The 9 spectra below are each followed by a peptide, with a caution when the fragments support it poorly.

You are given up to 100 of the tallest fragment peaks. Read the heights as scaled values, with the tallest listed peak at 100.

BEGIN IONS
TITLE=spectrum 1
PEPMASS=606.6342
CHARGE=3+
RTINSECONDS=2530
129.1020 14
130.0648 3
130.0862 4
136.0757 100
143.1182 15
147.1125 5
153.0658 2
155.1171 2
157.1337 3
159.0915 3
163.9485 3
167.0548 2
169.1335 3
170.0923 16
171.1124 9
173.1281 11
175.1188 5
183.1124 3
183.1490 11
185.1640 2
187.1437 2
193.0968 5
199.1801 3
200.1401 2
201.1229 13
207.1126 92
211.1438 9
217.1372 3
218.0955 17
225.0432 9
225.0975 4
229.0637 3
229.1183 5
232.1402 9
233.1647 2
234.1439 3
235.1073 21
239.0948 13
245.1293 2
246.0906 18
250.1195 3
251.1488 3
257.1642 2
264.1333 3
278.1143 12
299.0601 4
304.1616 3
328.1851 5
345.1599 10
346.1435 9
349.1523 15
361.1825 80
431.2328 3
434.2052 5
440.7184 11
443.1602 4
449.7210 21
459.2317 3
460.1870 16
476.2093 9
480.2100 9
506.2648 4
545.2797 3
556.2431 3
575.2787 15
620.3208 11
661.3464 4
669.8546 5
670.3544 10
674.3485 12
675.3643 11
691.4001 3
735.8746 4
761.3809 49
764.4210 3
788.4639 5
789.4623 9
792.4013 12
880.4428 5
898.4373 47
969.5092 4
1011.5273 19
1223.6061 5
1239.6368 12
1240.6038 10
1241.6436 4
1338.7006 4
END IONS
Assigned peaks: 136.0757 imm(Y), 175.1188 y1, 201.1229 internal DI-CO, 207.1126 a2, 218.0955 internal NM-CO, 225.0975 internal HS, 229.1183 internal DI, 235.1073 b2, 246.0906 internal NM, 250.1195 internal YN-CO, 251.1488 internal IH, 278.1143 internal YN, 328.1851 internal VDI, 345.1599 internal NMV, 346.1435 internal MVD, 349.1523 b3, 361.1825 y2, 440.7184 y7-H2O++, 449.7210 y7++, 460.1870 internal NMVD, 476.2093 y3, 506.2648 y8++, 575.2787 y4, 620.3208 y10++, 661.3464 y11-NH3++, 669.8546 y11++, 674.3485 y5, 761.3809 y6, 792.4013 y13++, 898.4373 y7, 1011.5273 y8, 1239.6368 y10, 1338.7006 y11
Proposed peptides:
1) AYNMVDIIHSVVDE[+57.0215]R, 0.70

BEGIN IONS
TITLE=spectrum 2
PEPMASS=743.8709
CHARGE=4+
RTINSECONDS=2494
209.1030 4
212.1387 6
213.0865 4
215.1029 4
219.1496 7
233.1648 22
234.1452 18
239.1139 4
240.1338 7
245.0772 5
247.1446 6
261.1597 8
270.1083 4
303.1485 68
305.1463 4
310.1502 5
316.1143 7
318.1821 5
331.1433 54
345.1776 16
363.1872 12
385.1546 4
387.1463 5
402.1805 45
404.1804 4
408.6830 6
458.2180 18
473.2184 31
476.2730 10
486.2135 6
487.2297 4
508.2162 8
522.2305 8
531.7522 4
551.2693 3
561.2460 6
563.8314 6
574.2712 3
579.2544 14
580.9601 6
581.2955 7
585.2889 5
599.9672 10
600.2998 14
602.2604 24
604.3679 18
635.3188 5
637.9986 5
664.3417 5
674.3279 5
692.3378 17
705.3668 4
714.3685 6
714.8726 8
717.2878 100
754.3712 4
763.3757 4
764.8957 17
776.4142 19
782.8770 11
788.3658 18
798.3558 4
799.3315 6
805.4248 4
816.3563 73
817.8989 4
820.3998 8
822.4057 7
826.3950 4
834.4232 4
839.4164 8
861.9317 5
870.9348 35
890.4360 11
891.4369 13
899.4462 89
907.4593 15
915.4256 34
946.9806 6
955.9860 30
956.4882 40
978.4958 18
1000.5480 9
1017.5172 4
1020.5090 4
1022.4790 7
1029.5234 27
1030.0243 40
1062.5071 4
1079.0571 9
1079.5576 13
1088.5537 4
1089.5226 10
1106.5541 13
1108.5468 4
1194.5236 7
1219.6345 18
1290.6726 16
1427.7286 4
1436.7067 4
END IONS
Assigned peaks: 209.1030 internal HA, 213.0865 internal PD, 215.1029 internal DV, 219.1496 internal VF-CO, 233.1648 internal FI-CO, 234.1452 y2, 239.1139 internal TH, 245.0772 internal ED, 247.1446 internal VF, 261.1597 internal FI, 270.1083 internal GPD, 303.1485 a2, 310.1502 internal THA, 316.1143 internal AED, 318.1821 internal FIG, 331.1433 b2, 345.1776 y3-H2O, 363.1872 y3, 402.1805 b3, 473.2184 b4, 476.2730 y4, 522.2305 internal PDTHA, 580.9601 y16+++, 581.2955 y16+++ isotope, 599.9672 y17+++, 600.2998 y17+++ isotope, 602.2604 b5, 604.3679 y5, 635.3188 internal PDTHAI, 705.3668 y13-H2O++, 714.3685 y13++, 714.8726 y13++ isotope, 717.2878 b6, 764.8957 y14++, 776.4142 y7, 788.3658 a7, 798.3558 b7-H2O, 816.3563 b7, 822.4057 y15++, 861.9317 y16-H2O++, 870.9348 y16++, 890.4360 y8-NH3, 899.4462 y17++, 907.4593 y8, 915.4256 b8, 946.9806 y18-H2O++, 955.9860 y18++, 956.4882 y18++ isotope, 978.4958 y9, 1020.5090 y19-H2O++, 1029.5234 y19++, 1030.0243 y19++ isotope, 1079.0571 y20++, 1079.5576 y20++ isotope, 1088.5537 y10-H2O, 1089.5226 y10-NH3, 1106.5541 y10, 1219.6345 y11, 1290.6726 y12, 1427.7286 y13
Proposed peptides:
1) [+57.0215]-C[+57.0215]LAAEDVVFIGPDTHAIQAMGDKIESK, 0.65

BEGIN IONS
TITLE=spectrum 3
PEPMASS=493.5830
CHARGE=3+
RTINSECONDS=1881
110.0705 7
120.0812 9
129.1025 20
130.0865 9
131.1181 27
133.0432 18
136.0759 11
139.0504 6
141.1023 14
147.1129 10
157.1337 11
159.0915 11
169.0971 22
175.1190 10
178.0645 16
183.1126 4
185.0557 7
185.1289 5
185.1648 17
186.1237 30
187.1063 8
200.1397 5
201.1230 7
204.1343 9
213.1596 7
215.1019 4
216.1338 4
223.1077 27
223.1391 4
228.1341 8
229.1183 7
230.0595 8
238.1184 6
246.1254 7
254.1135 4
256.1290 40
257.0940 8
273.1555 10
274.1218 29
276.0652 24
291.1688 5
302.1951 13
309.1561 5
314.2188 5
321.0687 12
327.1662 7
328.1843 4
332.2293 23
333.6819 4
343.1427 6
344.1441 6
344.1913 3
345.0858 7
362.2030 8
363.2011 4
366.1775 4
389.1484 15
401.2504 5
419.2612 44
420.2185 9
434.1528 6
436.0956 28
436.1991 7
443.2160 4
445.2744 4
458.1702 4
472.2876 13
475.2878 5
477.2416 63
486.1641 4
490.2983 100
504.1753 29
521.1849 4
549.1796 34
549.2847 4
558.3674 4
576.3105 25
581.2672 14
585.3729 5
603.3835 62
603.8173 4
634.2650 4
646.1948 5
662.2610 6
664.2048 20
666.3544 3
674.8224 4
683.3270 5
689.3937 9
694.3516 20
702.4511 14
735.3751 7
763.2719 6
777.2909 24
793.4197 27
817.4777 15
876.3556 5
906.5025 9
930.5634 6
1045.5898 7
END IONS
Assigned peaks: 129.1025 y1-H2O, 130.0865 y1-NH3, 133.0432 imm(C(cam)), 147.1129 y1, 246.1254 a2, 274.1218 b2, 302.1951 y5++, 314.2188 y2-H2O, 328.1843 internal LDV, 332.2293 y2, 344.1441 internal DLD, 344.1913 internal ASK[+57.0215], 389.1484 internal C[+57.0215]DL, 401.2504 y3-H2O, 419.2612 y3, 434.1528 b3, 436.0956 internal C[+57.0215]C[+57.0215]D, 443.2160 internal DLDV, 472.2876 y4-H2O, 490.2983 y4, 504.1753 internal C[+57.0215]DLD, 521.1849 a4, 549.1796 b4, 585.3729 y5-H2O, 603.3835 y5, 634.2650 a5, 662.2610 b5, 683.3270 y11++, 702.4511 y6, 777.2909 b6, 817.4777 y7, 876.3556 b7, 930.5634 y8, 1045.5898 y9
Proposed peptides:
1) IC[+57.0215]C[+57.0215]DLDVLASK[+57.0215]K, 0.65
2) IC[+57.0215]C[+57.0215]DLDVLASKK[+57.0215], 0.05
Same sequence; the site is what is uncertain.

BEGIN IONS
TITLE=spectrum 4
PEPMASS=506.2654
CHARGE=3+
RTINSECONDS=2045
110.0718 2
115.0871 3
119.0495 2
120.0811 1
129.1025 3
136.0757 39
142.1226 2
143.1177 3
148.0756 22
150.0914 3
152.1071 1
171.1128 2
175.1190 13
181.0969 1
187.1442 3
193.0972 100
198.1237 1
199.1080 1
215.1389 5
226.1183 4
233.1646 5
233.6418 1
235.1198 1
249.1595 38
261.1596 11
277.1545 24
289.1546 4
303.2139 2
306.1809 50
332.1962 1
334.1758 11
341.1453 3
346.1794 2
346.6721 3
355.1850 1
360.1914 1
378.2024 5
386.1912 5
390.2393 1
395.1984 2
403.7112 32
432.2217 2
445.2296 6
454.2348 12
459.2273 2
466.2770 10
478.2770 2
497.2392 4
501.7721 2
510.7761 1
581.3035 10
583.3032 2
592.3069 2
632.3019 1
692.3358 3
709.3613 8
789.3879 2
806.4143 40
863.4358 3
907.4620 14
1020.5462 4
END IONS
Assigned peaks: 136.0757 imm(Y), 171.1128 internal TP-CO, 175.1190 y1, 181.0969 internal TP-H2O, 187.1442 internal LT-CO, 193.0972 a1, 198.1237 internal PQ-CO, 199.1080 internal TP, 215.1389 internal LT, 226.1183 internal PQ, 233.6418 y3++, 249.1595 internal LY-CO, 277.1545 internal LY, 303.2139 y2, 306.1809 a2, 334.1758 b2, 341.1453 internal PQD, 346.1794 y5-H2O++, 346.6721 y5-NH3++, 355.1850 y5++, 360.1914 internal YLT-H2O, 378.2024 internal YLT, 390.2393 internal LYL, 395.1984 y6-NH3++, 403.7112 y6++, 445.2296 y7-H2O++, 454.2348 y7++, 466.2770 y3, 497.2392 b3, 501.7721 y8-H2O++, 510.7761 y8++, 581.3035 y4, 583.3032 y9-H2O++, 592.3069 y9++, 632.3019 internal PQDYK, 692.3358 y5-NH3, 709.3613 y5, 789.3879 y6-NH3, 806.4143 y6, 907.4620 y7, 1020.5462 y8
Proposed peptides:
1) [+57.0215]-YLYLTPQDYKR, 0.75

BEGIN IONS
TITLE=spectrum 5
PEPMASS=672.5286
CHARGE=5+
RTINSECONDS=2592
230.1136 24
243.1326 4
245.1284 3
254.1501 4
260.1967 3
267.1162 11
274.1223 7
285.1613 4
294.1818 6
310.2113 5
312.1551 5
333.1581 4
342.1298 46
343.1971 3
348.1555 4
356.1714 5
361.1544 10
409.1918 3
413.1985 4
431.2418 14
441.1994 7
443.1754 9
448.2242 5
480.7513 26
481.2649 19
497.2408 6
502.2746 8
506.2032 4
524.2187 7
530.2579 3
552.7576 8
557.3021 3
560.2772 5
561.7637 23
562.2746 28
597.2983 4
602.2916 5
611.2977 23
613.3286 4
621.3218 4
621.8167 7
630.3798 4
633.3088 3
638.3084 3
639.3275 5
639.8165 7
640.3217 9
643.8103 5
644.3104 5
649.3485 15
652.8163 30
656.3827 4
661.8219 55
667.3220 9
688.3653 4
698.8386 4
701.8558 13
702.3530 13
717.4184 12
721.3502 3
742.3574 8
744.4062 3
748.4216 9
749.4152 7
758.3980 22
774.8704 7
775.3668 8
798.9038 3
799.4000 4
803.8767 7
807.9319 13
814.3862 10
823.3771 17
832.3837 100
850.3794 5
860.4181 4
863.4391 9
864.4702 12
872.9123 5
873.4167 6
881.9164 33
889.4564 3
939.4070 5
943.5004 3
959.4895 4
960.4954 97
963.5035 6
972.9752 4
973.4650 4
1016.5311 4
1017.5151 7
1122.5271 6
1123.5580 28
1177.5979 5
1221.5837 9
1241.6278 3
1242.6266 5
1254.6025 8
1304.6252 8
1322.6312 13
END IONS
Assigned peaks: 230.1136 internal SAA, 243.1326 b2, 274.1223 internal AAM, 294.1818 y2, 312.1551 internal PDV, 342.1298 internal PED, 343.1971 internal LSAA, 356.1714 internal FAH, 361.1544 internal SAAM, 431.2418 y3, 441.1994 internal PEDV, 443.1754 internal TPED, 480.7513 y8++, 497.2408 b8++, 502.2746 y4, 530.2579 internal PDVFA, 552.7576 b9-H2O++, 561.7637 b9++, 562.2746 y9++, 602.2916 b10-H2O++, 611.2977 b10++, 613.3286 b5, 649.3485 y5, 652.8163 b11-H2O++, 661.8219 b11++, 667.3220 internal PDVFAH, 698.8386 y12++, 702.3530 b19+++, 742.3574 y13++, 748.4216 y6, 774.8704 b13++, 775.3668 b13++ isotope, 798.9038 y14++, 799.4000 y14++ isotope, 823.3771 b14-H2O++, 832.3837 b14++, 863.4391 y7, 872.9123 b15-H2O++, 873.4167 b15-NH3++, 881.9164 b15++, 960.4954 y8, 972.9752 b17-H2O++, 973.4650 b17-NH3++, 1122.5271 b9, 1123.5580 y9, 1221.5837 b10, 1254.6025 y10, 1304.6252 b11-H2O, 1322.6312 b11
Proposed peptides:
1) ELVDRH[+57.0215]GEEVTPEDVLSAAMYPDVFAHFK, 0.40
2) ELVDRHGE[+57.0215]EVTPEDVLSAAMYPDVFAHFK, 0.20
Same sequence; the site is what is uncertain.

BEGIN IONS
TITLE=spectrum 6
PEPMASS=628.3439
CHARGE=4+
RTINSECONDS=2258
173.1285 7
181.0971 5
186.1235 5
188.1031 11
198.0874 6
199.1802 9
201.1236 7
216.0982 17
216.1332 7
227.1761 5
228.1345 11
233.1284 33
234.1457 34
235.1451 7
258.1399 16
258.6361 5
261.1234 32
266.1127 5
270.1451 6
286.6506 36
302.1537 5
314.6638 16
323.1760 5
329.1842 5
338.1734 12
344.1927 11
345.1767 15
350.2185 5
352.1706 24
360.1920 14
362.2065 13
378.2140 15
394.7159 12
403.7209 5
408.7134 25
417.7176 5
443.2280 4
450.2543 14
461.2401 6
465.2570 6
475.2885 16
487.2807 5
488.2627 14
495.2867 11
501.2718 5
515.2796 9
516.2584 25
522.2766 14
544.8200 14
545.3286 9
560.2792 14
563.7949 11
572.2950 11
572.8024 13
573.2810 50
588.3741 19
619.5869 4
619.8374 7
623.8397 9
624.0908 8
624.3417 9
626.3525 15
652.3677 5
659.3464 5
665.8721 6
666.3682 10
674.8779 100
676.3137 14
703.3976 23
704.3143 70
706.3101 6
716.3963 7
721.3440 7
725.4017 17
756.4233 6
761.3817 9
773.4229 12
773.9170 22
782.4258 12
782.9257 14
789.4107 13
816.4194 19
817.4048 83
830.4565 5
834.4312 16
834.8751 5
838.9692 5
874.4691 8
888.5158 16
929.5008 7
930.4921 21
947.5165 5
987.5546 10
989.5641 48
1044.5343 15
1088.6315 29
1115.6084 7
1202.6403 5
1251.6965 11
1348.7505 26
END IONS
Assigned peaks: 173.1285 internal VT-CO, 188.1031 internal NT-CO, 198.0874 internal NT-H2O, 199.1802 internal LI-CO, 201.1236 internal VT, 216.0982 internal NT, 216.1332 y2-H2O, 227.1761 internal LI, 228.1345 internal IN, 233.1284 internal PY-CO, 234.1457 y2, 258.1399 b5-H2O++, 261.1234 internal PY, 266.1127 b3-NH3, 286.6506 b6-H2O++, 302.1537 internal GML, 329.1842 internal INT, 344.1927 y3-H2O, 345.1767 y3-NH3, 352.1706 b7-H2O++, 360.1920 internal PYV, 362.2065 y3, 378.2140 b4-H2O, 408.7134 b8-H2O++, 417.7176 b8++, 450.2543 y11+++, 461.2401 internal TPYV, 465.2570 b9-H2O++, 475.2885 y4, 495.2867 y8++, 515.2796 internal TK[+57.0215]DL, 516.2584 b5-NH3, 522.2766 b10-H2O++, 544.8200 y9++, 572.2950 b6-H2O, 572.8024 b11-H2O++, 573.2810 b6-NH3, 588.3741 y5, 623.8397 precursor-H2O++++, 624.0908 precursor-NH3++++, 624.3417 precursor-NH3++++ isotope, 626.3525 y10++, 665.8721 y11-H2O++, 666.3682 y11-NH3++, 674.8779 y11++, 703.3976 y6, 704.3143 b7-NH3, 716.3963 y12-H2O++, 721.3440 b7, 725.4017 y12++, 761.3817 internal PYVTK[+57.0215]D, 773.4229 y13-H2O++, 773.9170 y13-NH3++, 782.4258 y13++, 782.9257 y13++ isotope, 816.4194 b8-H2O, 817.4048 b8-NH3, 830.4565 y14-NH3++, 834.4312 b8, 838.9692 y14++, 888.5158 y7, 929.5008 b9-H2O, 930.4921 b9-NH3, 947.5165 b9, 989.5641 y8, 1044.5343 b10-NH3, 1088.6315 y9, 1251.6965 y10, 1348.7505 y11
Proposed peptides:
1) QGPLHGMLINTPYVTK[+57.0215]DLLQSK, 0.75

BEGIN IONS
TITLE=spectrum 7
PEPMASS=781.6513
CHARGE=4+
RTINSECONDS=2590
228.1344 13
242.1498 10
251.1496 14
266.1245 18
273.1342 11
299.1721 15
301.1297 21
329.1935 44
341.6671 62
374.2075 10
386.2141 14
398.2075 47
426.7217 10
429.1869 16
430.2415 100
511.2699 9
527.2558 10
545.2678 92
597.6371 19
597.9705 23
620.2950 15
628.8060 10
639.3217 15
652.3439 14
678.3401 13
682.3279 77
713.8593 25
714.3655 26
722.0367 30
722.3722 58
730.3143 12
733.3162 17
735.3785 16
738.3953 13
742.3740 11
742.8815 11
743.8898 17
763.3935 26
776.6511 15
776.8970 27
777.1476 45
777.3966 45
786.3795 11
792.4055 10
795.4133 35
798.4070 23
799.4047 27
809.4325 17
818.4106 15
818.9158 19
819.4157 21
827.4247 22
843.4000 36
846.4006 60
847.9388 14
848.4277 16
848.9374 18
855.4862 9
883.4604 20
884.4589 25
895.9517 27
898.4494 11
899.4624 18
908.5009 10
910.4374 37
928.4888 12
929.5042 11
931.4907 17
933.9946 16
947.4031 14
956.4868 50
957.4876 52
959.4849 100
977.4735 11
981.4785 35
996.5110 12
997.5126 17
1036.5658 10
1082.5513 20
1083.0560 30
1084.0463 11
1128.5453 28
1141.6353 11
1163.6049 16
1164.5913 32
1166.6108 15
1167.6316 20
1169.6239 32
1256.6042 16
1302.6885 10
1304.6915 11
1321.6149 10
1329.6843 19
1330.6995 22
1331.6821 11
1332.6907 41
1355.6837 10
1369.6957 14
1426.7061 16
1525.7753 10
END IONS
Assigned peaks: none made
Proposed peptides: unidentified

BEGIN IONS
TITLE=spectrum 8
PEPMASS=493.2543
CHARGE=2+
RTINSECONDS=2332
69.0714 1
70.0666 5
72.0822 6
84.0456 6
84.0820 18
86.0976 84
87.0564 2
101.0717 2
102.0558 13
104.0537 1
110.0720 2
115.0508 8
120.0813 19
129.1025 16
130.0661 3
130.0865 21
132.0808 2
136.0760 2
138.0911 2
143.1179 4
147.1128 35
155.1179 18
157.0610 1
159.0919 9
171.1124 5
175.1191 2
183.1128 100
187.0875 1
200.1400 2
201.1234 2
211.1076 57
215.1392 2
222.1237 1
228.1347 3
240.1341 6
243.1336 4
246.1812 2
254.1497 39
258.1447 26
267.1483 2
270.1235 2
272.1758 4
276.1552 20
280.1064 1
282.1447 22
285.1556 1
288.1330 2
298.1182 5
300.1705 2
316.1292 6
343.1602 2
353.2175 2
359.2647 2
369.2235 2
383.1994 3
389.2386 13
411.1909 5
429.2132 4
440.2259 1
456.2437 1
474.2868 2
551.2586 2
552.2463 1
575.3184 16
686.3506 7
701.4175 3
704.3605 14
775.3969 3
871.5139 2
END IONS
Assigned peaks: 84.0456 imm(E-H2O), 84.0820 imm(K-NH3), 86.0976 imm(L/I), 102.0558 imm(E), 129.1025 y1-H2O, 130.0865 y1-NH3, 147.1128 y1, 159.0919 imm(W), 183.1128 a2, 211.1076 b2, 215.1392 internal LE-CO, 243.1336 internal LE, 254.1497 a3, 258.1447 y2-H2O, 272.1758 internal WL-CO, 276.1552 y2, 282.1447 b3, 288.1330 internal EW-CO, 298.1182 internal EW-H2O, 300.1705 internal WL, 316.1292 internal EW, 389.2386 y3, 411.1909 b4, 429.2132 internal EWL, 575.3184 y4, 686.3506 y5-H2O, 704.3605 y5, 775.3969 y6
Proposed peptides:
1) D[-18.0106]LAEWLEK, 0.90

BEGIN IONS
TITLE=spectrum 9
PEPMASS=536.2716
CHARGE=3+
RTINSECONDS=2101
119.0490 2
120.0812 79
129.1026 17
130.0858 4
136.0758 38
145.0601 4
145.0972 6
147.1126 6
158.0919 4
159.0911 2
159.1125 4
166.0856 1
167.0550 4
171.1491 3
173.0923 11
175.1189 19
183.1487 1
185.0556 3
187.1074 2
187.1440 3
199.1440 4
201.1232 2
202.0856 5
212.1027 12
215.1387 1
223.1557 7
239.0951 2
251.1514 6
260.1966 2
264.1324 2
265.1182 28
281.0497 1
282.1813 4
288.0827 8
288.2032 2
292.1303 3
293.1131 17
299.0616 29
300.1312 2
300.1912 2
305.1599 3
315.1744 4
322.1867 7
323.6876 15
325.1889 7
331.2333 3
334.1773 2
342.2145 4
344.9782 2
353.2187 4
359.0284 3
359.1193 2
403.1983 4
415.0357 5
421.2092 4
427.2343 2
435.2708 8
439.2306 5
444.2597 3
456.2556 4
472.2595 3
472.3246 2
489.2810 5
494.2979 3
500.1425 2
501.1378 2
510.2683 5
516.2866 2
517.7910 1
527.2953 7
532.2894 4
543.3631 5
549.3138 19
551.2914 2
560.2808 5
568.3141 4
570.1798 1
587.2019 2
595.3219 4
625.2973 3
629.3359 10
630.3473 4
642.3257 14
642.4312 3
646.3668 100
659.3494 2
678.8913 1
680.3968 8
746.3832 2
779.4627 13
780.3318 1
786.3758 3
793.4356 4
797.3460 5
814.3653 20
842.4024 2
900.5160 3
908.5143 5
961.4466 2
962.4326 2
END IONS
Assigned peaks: 120.0812 imm(F), 158.0919 y1-NH3, 175.1189 y1, 212.1027 internal PN, 288.0827 internal DD[+57.0215], 300.1312 internal NNA, 305.1599 y2-NH3, 315.1744 y5-NH3++, 322.1867 y2, 323.6876 y5++, 325.1889 b3-NH3, 342.2145 b3, 359.1193 internal ADD[+57.0215], 435.2708 y3, 439.2306 b4-NH3, 456.2556 b4, 510.2683 b5-NH3, 527.2953 b5, 532.2894 y4-NH3, 549.3138 y4, 625.2973 b6-NH3, 629.3359 y5-NH3, 642.3257 b6, 646.3668 y5, 786.3758 a7, 793.4356 y6, 797.3460 b7-NH3, 814.3653 b7, 961.4466 b8
Proposed peptides:
1) KVNNADD[+57.0215]FPNLFR, 0.75

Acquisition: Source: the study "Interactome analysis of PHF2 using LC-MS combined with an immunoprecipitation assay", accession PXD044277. Organism of origin: Homo sapiens. Conditions of this sample: strain: HepG2; material: cells; genotype: overexpression of Flag/SBP-tagged PHF2; extract: streptavidin affinity pull-down; treatment: bait: Flag/SBP-PHF2. Cleavage enzyme: trypsin. MS instrument: Q Exactive | fragmentation: HCD.